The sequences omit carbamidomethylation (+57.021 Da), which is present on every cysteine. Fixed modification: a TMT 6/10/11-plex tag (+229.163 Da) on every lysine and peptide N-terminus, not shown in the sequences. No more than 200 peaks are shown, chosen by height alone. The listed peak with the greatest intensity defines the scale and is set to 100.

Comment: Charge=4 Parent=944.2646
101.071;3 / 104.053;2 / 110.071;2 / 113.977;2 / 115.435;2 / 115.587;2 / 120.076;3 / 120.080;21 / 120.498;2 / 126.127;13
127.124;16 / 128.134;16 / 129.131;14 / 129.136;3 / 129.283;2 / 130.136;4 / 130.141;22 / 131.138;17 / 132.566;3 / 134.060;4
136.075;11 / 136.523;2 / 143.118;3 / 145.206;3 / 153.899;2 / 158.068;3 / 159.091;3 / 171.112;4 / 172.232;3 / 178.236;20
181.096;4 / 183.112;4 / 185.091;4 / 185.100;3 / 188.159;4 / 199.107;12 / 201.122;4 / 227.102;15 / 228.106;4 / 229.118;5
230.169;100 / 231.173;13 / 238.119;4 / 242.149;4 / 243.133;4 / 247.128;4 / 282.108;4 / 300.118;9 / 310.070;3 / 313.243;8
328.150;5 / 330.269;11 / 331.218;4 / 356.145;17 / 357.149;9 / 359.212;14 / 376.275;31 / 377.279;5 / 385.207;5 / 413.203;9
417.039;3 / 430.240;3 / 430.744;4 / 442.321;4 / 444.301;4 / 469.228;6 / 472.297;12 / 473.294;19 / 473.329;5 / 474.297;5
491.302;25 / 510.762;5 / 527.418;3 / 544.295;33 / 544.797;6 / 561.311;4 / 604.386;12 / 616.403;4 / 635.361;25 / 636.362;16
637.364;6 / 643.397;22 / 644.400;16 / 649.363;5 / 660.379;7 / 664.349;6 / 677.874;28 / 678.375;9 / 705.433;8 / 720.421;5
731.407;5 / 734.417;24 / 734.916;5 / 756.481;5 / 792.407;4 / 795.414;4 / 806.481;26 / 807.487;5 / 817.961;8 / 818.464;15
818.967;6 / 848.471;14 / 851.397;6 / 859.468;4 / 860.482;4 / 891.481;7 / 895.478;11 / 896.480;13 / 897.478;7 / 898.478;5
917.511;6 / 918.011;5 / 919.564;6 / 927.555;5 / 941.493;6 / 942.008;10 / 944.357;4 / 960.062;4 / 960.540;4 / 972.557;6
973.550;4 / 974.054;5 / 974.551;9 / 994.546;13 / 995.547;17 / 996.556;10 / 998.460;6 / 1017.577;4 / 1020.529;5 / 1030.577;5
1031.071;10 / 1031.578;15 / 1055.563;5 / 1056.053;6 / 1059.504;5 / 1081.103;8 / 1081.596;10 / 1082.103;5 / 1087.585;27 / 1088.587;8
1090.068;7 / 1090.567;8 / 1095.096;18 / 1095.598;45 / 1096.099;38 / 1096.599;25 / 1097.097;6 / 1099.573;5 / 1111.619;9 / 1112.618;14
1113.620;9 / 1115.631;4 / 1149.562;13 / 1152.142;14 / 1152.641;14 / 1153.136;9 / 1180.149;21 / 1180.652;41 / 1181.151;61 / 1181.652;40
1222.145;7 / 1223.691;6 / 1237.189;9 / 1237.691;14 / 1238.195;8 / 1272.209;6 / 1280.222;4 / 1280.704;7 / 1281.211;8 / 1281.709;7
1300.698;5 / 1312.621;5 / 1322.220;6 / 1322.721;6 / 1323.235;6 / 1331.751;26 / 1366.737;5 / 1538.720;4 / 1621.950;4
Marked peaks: imm(Q) = 101.07, imm(H) = 110.07, imm(F) = 120.08, reporter = 126.13, reporter = 127.12, reporter = 128.13, reporter = 129.13, reporter = 129.14, reporter = 130.14, reporter = 130.14, reporter = 131.14, tag ion = 230.17, tag ion iso1 = 231.17, int(PSD-H2O) = 282.11, int(PSD) = 300.12, y1 = 376.28, y1 iso1 = 377.28, int(PSDL) = 413.20, b6++ = 430.24, y2-H2O = 473.29, y2-H2O iso1 = 474.30, y2 = 491.30, b8++ = 544.30, b8++ iso1 = 544.80, b3 = 561.31, y3 = 604.39, b10++ = 649.36, b4 = 660.38, b11++ = 677.87, b11++ iso1 = 678.38, y4 = 705.43, b5 = 731.41, b12++ = 734.42, b12++ iso1 = 734.92, y5 = 806.48, y5 iso1 = 807.49, b14++ = 848.47, b6 = 859.47, y6 = 919.56, b7 = 972.56, b18++ = 1055.56, b8 = 1087.59, b8 iso1 = 1088.59, b19-H2O++ = 1090.07, b19-H2O++ iso1 = 1090.57, b21++ = 1222.15, b10-NH3 = 1280.70, b10-NH3 iso1 = 1281.71, y10 = 1331.75
Proposed sequence: GHHVAQLDPLGILDADLDSFVPSDLITTIDK [99%]
Modified residues: only the fixed ones | Calculated monoisotopic mass: 3773.0293 Da | Error: -0.0 ppm | Matched intensity: 37% | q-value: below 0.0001 | Source protein: oxoglutarate dehydrogenase (succinyl-transferring) (OGDHL, A0ABI7WQU9) | Residues: 124-154 | Protein's organism: Felis catus | Observed mass: 3773.029 Da | Order not fixed by the main ion series: G1-H3, P9-L10, L13-D14, A15-D18, S19-V21, P22-L25

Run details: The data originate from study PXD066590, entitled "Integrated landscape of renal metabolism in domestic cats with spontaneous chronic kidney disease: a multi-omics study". Sample organism: Felis catus. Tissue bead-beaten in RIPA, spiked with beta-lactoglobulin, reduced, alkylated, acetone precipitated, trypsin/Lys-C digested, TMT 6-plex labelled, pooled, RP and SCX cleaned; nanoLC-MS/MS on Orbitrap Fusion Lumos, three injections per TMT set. Recorded for this sample: material: kidney cortex. The proteins had been digested by trypsin. Spectra were acquired on Orbitrap Fusion Lumos.